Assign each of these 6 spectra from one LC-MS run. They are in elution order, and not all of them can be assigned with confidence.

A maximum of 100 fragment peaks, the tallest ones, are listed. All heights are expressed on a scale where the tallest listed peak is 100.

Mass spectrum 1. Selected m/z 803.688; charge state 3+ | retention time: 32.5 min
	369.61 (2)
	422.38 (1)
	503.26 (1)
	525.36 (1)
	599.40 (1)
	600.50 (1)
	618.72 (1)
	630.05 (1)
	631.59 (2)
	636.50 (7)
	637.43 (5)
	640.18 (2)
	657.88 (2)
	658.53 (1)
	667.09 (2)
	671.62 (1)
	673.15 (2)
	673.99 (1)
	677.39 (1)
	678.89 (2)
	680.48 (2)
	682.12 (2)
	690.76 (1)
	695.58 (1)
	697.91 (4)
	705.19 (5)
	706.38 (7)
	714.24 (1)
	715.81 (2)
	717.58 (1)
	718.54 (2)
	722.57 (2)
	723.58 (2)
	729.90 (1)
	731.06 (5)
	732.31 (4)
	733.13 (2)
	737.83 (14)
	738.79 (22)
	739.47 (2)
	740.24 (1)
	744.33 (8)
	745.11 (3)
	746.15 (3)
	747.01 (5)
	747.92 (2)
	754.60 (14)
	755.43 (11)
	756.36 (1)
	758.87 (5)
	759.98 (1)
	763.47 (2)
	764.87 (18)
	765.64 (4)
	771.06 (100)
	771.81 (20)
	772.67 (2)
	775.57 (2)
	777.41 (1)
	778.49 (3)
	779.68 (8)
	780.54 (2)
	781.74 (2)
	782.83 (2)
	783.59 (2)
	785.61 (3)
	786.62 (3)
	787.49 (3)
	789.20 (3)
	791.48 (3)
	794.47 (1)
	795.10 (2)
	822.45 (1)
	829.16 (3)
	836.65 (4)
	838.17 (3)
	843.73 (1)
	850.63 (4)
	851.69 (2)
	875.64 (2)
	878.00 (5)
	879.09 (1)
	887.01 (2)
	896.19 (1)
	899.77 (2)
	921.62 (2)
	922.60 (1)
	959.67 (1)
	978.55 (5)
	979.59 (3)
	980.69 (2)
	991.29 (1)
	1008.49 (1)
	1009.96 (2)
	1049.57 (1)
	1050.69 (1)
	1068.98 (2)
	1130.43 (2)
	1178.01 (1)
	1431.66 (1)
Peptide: S[Phospho]HS[Phospho]RQASTDAGTAGALTPQHVR at M+1, 45%; alternatively S[Phospho]HSRQAS[Phospho]TDAGTAGALTPQHVR at M+1, 20%; alternatively SHS[Phospho]RQAS[Phospho]TDAGTAGALTPQHVR at M+1, 15%; alternatively none of these, 20%
Same sequence; the site is what is uncertain.
Labelled peaks, assuming the first:
771.06,precursor-H3PO4 3+
737.83,y6
779.68,b15 2+
744.33,b14 2+
636.50,y5
978.55,y9
731.06,b15-H3PO4 2+
850.63,y7
836.65,b16 2+
838.17,b17-H3PO4 2+
787.49,b16-H3PO4 2+
979.59,y9 isotope
791.48,y16 2+
667.09,b13-H3PO4 2+
640.18,y13 2+
851.69,y7 isotope

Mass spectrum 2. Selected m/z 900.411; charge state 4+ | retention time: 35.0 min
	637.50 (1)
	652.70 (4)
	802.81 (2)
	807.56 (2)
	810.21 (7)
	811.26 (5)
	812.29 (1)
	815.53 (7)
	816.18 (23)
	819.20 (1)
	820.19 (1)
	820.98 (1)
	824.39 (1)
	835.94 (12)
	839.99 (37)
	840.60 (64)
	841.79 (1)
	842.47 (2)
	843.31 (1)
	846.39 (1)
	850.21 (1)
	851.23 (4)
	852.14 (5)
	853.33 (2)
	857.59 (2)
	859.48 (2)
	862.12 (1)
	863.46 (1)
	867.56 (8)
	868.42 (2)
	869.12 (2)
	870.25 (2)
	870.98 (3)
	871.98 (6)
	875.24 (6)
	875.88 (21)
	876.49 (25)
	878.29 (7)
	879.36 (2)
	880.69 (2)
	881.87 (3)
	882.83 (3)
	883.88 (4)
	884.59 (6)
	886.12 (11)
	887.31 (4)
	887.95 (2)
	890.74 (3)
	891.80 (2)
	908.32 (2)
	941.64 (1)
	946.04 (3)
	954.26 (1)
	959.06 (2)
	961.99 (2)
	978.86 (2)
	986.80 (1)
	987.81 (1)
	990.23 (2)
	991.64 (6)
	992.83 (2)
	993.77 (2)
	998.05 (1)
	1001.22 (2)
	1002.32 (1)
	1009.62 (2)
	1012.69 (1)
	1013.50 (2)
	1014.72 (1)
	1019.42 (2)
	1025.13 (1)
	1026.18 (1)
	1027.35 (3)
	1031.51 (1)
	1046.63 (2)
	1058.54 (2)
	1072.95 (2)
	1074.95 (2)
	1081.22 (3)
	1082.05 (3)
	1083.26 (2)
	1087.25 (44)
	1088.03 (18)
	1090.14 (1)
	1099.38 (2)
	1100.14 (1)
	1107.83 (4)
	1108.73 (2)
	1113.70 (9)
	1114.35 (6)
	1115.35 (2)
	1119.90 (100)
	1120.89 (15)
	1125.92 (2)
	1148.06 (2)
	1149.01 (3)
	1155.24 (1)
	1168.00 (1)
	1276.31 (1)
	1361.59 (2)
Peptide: LQPSTVHDYRQEEGGS[Phospho]DGEEPVTAQSSEQTKK at M+1, 75%; alternatively LQPS[Phospho]TVHDYRQEEGGSDGEEPVTAQSSEQTKK at M+1, 10%; alternatively none of these, 15%
Same sequence; the site is what is uncertain.
Source protein: Dystonin (Dst, Q91ZU6) | Residues: 1955-1986 | Taxon: Mus musculus
Labelled peaks, assuming the first:
1119.90,y30 3+
840.60,b15-H2O 2+
1087.25,y29 3+
875.88,precursor-H3PO4 4+
1113.70,y30-H2O 3+
867.56,y16 2+
878.29,b8
883.88,b16-H3PO4 2+
879.36,b8 isotope

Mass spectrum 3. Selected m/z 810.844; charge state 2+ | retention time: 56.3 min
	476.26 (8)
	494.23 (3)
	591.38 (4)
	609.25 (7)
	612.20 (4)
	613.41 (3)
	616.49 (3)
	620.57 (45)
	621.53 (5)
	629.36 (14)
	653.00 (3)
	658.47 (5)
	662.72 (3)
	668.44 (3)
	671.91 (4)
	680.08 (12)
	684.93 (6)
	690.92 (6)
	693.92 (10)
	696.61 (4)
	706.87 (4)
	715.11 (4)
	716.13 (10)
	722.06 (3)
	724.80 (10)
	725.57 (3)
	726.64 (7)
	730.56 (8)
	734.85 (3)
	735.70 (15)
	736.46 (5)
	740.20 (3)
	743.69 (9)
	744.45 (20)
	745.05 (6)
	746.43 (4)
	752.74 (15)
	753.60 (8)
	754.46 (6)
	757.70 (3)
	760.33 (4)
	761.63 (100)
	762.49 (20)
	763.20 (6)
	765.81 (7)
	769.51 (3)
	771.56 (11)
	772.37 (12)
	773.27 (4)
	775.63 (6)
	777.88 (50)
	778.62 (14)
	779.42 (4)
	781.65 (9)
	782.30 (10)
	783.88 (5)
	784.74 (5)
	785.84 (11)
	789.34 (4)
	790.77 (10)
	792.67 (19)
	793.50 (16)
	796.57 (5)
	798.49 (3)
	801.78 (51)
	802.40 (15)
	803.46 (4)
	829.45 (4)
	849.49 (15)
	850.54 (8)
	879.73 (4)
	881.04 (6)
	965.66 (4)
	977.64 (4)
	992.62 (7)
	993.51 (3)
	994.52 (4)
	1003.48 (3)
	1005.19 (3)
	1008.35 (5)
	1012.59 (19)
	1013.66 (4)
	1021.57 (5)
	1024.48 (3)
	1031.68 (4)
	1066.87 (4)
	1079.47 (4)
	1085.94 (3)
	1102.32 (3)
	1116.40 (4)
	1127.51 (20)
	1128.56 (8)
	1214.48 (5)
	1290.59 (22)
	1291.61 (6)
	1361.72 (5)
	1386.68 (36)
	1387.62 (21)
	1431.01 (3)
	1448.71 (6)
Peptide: TASAYDYGYSHGLTD, 99%
Molecular formula: C71H97N17O27 | Calculated mass: 1619.6740 Da | Intensity explained: 35% | Source protein: Myomesin-1 (Myom1, Q62234) | Residues: 97-111 | Taxon: Mus musculus
Labelled peaks:
801.78,precursor-H2O 2+
1386.68,b13
1290.59,y11
1387.62,b13 isotope
744.45,b14 2+ or a7
1127.51,y10
1012.59,y9
849.49,y8
629.36,y6
772.37,b7
724.80,y13 2+
693.92,b13 2+
850.54,y8 isotope
1128.56,y10 isotope
476.26,b5-H2O
992.62,b9
609.25,b6
1448.71,y13
1291.61,y11 isotope
1361.72,y12
829.45,b8
994.52,y9-H2O
1013.66,y9 isotope
773.27,b7 isotope
591.38,b6-H2O
1079.47,b10
993.51,b9 isotope
494.23,b5

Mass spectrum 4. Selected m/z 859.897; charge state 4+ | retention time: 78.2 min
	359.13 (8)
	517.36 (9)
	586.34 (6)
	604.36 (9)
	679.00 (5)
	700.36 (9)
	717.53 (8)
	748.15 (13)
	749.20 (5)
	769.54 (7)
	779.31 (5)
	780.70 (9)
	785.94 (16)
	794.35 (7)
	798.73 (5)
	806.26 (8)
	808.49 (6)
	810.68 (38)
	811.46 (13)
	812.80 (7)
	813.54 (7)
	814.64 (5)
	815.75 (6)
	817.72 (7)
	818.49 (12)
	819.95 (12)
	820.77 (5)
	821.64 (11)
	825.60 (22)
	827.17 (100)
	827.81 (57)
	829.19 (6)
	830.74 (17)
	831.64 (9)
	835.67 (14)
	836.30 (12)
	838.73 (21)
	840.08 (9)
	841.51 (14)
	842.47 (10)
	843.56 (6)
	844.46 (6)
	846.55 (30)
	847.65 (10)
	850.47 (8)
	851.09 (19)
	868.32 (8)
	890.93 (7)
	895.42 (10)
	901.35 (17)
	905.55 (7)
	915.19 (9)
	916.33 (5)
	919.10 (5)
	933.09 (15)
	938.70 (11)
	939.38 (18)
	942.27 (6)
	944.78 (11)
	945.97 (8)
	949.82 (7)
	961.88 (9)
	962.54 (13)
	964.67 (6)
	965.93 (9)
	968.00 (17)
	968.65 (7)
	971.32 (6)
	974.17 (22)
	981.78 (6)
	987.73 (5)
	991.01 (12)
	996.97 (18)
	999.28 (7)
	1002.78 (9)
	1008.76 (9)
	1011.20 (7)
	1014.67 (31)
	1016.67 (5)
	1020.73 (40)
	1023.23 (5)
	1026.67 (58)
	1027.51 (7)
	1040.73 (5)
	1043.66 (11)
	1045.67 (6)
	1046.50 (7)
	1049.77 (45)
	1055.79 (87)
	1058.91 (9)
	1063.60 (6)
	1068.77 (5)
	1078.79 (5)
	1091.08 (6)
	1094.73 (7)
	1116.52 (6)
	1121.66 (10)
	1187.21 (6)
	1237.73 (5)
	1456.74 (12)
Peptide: ARSSFDSSTAENHS[Phospho]LSGSLTGSLTGSTLSSASPR at M+1, 40%; alternatively ARSSFDSSTAENHSLSGSLT[Phospho]GSLTGSTLSSASPR at M+1, 15%; alternatively ARSS[Phospho]FDSSTAENHSLSGSLTGSLTGSTLSSASPR at M+1, 5%; alternatively ARS[Phospho]SFDSSTAENHSLSGSLTGSLTGSTLSSASPR at M+1, 5%; alternatively none of these, 35%
Same sequence; the site is what is uncertain.
Labelled peaks, assuming the first:
1055.79,b32 3+
1026.67,b31 3+
1049.77,b20-H2O 2+ or b32-H2O 3+
1014.67,y21-H2O 2+
825.60,b24 3+
939.38,b9
962.54,y10
818.49,y8
1121.66,b22-H2O 2+ or b11-H2O
840.08,y18 2+
517.36,y5
604.36,y6
1058.91,b20 2+
717.53,y7
1046.50,y11-NH3
905.55,y9
1187.21,b23 2+
1063.60,y11
586.34,y6-H2O
1237.73,b24 2+

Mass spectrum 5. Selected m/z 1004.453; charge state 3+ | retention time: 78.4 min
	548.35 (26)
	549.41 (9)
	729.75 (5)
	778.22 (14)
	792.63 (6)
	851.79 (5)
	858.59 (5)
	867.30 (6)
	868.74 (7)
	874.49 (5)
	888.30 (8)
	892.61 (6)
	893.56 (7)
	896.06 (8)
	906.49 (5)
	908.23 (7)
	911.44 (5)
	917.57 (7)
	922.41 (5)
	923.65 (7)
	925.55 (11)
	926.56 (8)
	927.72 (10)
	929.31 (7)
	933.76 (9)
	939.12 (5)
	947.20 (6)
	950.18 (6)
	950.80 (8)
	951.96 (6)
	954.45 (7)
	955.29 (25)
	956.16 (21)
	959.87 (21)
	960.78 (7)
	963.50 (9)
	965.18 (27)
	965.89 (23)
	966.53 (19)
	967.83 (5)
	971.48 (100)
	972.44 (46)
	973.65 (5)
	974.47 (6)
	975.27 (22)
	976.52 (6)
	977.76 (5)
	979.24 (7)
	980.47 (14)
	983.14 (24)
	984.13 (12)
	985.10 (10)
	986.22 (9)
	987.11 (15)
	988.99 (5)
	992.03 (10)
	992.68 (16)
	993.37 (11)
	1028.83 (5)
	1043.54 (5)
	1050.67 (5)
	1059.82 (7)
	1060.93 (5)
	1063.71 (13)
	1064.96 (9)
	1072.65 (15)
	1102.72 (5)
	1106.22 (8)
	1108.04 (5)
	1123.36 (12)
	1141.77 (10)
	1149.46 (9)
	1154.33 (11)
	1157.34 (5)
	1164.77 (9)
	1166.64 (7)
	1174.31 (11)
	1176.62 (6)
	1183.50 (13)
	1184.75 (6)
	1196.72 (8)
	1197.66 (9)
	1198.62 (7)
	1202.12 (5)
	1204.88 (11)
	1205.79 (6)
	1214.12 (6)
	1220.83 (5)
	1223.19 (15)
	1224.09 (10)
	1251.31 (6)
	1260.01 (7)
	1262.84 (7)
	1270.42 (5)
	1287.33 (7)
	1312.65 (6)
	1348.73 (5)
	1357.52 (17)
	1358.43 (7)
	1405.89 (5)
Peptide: SLDSAETYSQHAQS[Phospho]LDGTM[Oxidation]GSSIPLYR at M+1, 25%; alternatively SLDSAETYSQHAQSLDGTM[Oxidation]GSS[Phospho]IPLYR at M+1, 15%; alternatively SLDSAETYSQHAQSLDGTM[Oxidation]GS[Phospho]SIPLYR at M+1, 5%; alternatively SLDSAETYSQ[Deamidated]HAQS[Phospho]LDGTM[Oxidation]GSSIPLYR, 5%; alternatively none of these, 50%
Labelled peaks, assuming the first:
971.48,precursor-H3PO4 3+
965.18,y17 2+
548.35,y4
975.27,y26 3+
1072.65,y19 2+
1223.19,b23-H2O 2+
1204.88,y21 2+
1154.33,y20 2+
549.41,y4 isotope
1197.66,y11
954.45,b9
1198.62,y11 isotope
1312.65,y12
867.30,b8
892.61,y8
858.59,b16-H3PO4 2+
874.49,y8-H2O

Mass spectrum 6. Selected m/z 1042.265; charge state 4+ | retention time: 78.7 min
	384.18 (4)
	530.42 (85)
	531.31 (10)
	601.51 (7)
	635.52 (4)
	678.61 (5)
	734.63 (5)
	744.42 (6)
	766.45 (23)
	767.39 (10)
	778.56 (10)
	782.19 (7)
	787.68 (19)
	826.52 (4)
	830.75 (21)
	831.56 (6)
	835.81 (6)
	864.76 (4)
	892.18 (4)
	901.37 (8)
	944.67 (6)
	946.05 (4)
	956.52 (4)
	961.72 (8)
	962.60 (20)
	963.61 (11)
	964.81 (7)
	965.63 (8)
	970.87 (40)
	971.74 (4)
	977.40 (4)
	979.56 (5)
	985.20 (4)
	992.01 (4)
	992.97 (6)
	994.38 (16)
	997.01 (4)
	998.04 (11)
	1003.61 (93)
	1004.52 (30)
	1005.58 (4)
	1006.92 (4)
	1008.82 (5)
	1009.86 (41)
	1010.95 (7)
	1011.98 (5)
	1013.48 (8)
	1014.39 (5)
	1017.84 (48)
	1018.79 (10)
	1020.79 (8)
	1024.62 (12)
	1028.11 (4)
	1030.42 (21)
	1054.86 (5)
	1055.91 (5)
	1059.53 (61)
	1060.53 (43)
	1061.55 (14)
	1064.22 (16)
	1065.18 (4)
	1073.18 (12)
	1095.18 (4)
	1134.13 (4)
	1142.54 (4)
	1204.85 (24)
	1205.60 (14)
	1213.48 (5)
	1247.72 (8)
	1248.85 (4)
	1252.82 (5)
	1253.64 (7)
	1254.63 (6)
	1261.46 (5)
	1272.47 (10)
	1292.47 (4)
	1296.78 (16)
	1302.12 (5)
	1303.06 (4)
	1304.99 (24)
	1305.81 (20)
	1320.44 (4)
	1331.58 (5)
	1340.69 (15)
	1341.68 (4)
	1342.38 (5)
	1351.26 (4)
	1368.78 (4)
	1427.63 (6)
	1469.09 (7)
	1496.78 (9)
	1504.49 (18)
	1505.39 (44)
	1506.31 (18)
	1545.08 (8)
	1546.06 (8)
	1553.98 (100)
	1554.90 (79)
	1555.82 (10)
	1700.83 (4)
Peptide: RPHHSQPASAC[Carbamidomethyl]GSLSPASQTS[Phospho]PPSPPPPLVPPVPEDLHR at M+1, 30%; alternatively RPHHSQPASAC[Carbamidomethyl]GSLSPAS[Phospho]QTSPPSPPPPLVPPVPEDLHR at M+1, 20%; alternatively RPHHSQPASAC[Carbamidomethyl]GSLSPASQTSPPS[Phospho]PPPPLVPPVPEDLHR at M+1, 20%; alternatively RPHHSQPASAC[Carbamidomethyl]GSLS[Phospho]PASQTSPPSPPPPLVPPVPEDLHR at M+1, 5%; alternatively none of these, 25%
Same sequence; the site is what is uncertain.
Labelled peaks, assuming the first:
1553.98,b30 2+
1003.61,b29 3+ or b30-H3PO4 3+
530.42,y9 2+
1059.53,y9
1017.84,precursor-H3PO4 4+
1060.53,y9 isotope
1304.99,y37 3+
1204.85,b24-H3PO4 2+
766.45,y6
830.75,y15 2+
962.60,y8
787.68,b15 2+
1504.49,b29 2+
1064.22,b21-H3PO4 2+
1296.78,y24 2+
963.61,y8 isotope
767.39,y6 isotope
1247.72,y24-H3PO4 2+ or b36 3+
1020.79,b20-H2O 2+
1054.86,y19 2+
1368.78,y12

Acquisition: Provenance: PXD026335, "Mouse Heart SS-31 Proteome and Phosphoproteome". The material is from Mus musculus. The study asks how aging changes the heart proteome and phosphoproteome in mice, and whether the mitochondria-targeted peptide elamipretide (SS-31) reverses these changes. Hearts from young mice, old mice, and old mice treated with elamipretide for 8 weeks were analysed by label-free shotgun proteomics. Hearts ground in liquid nitrogen, lysed in 8 M urea, reduced, alkylated and trypsin-digested, then desalted on tC18. Phosphopeptides enriched by Fe-IMAC; nanoLC C18 90 min gradient on an Orbitrap Velos, top-20 CID data-dependent acquisition. The sample: material: heart; extract: phosphopeptide enrichment (Fe-IMAC); method: LTQ Orbitrap Velos, CID ion trap MS/MS. Proteins were proteolysed with trypsin. Fragmentation = CID. Fragment masses are of low resolution, good to about 0.5 m/z.